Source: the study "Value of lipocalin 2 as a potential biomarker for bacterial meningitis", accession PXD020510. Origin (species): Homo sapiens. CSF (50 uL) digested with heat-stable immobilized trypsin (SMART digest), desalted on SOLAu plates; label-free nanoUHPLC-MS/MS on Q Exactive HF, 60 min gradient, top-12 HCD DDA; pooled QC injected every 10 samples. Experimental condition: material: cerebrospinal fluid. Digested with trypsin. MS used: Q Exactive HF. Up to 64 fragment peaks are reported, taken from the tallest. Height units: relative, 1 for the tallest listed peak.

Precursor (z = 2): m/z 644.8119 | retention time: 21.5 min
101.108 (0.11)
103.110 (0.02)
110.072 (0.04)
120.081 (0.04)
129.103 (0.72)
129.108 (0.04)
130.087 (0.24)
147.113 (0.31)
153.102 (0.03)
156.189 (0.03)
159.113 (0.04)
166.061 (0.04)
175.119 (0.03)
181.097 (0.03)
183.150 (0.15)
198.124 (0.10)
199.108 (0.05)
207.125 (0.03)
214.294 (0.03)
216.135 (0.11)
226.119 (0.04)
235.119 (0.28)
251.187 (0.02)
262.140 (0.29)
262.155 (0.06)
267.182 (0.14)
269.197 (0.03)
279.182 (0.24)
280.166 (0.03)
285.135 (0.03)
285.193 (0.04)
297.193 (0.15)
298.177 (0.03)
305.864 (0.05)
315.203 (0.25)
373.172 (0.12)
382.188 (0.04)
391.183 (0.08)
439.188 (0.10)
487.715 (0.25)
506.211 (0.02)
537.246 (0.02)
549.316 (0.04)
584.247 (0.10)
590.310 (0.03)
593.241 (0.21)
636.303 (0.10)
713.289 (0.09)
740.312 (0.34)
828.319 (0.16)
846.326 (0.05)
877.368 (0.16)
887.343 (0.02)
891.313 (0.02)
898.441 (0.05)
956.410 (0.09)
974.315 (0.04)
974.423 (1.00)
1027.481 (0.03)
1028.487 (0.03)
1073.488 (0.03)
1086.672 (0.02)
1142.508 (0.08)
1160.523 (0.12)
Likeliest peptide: KSVPHFSDEDK (prob. 99%)
Modifications: none
Elemental formula: C56H85N15O20
Mass error: -0.2 ppm
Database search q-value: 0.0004
From protein: Neuroendocrine protein 7B2 (SCG5, P05408)
Position in protein: 199-209
Measured neutral mass: 1287.609 Da
Order taken from the database: none
Fragment ions: [(101.108, "a1"), (110.072, "immonium H"), (120.081, "immonium F"), (129.103, "y1-H2O"), (130.087, "y1-NH3"), (147.113, "y1"), (198.124, "b2-H2O"), (199.108, "b2-NH3"), (207.125, "PH-CO internal"), (216.135, "b2"), (235.119, "PH internal"), (262.140, "y2"), (285.135, "HF internal"), (297.193, "b3-H2O"), (298.177, "b3-NH3"), (315.203, "b3"), (373.172, "y3-H2O"), (382.188, "PHF internal"), (391.183, "y3"), (439.188, "y7++"), (487.715, "y8++"), (506.211, "y4"), (537.246, "y9++"), (549.316, "b5"), (584.247, "PHFSD internal"), (593.241, "y5"), (636.303, "prec-NH3++"), (713.289, "PHFSDE internal"), (740.312, "y6"), (877.368, "y7"), (898.441, "b8"), (956.410, "y8-H2O"), (974.423, "y8"), (1027.481, "b9"), (1028.487, "b9 M+1"), (1073.488, "y9"), (1142.508, "b10"), (1160.523, "y10")]